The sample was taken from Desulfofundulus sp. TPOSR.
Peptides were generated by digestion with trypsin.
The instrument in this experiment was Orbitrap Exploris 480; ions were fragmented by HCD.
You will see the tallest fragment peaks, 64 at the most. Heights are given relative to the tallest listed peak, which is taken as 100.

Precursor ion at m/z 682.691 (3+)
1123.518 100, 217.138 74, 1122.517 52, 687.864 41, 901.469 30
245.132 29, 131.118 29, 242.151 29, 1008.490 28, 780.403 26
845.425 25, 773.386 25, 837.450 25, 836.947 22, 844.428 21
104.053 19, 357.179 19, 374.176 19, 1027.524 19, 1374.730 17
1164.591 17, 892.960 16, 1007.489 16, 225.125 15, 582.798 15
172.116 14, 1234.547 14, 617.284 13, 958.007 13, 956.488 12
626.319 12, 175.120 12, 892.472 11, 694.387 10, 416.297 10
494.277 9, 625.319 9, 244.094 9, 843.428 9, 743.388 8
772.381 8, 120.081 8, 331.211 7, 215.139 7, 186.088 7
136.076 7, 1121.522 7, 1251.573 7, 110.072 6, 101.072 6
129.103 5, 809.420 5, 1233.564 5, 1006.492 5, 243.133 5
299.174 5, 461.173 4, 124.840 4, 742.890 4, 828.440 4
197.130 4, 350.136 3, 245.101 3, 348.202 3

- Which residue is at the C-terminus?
  Lysine, i.e. K.

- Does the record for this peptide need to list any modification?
  No, none.

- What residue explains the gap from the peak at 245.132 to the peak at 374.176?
  A residue mass of 129.043, that of glutamate (E), matches the observed gap of 129.044.

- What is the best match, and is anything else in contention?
  1) MLELGQPLHAFDYDRLK - near certain, 99%

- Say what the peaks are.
  101.07: imm. Q
104.05: imm. M
110.07: imm. H
120.08: imm. F
129.10: y1-H2O
136.08: imm. Y
186.09: internal GQ
215.14: internal LE-CO
217.14: a2
225.13: internal LE-H2O
243.13: internal LE
245.13: b2
299.17: internal LGQ
348.20: internal PLH
374.18: b3
416.30: y3
582.80: y9 2+
687.86: y11 2+
694.39: y5
742.89: y12-H2O 2+
743.39: y12-NH3 2+
780.40: y13 2+
809.42: y6
828.44: y14-NH3 2+
836.95: y14 2+
837.45: y14 2+ iso1
892.47: y15-H2O 2+
892.96: y15-NH3 2+
901.47: y15 2+
956.49: y7
958.01: y16 2+
1027.52: y8
1164.59: y9
1374.73: y11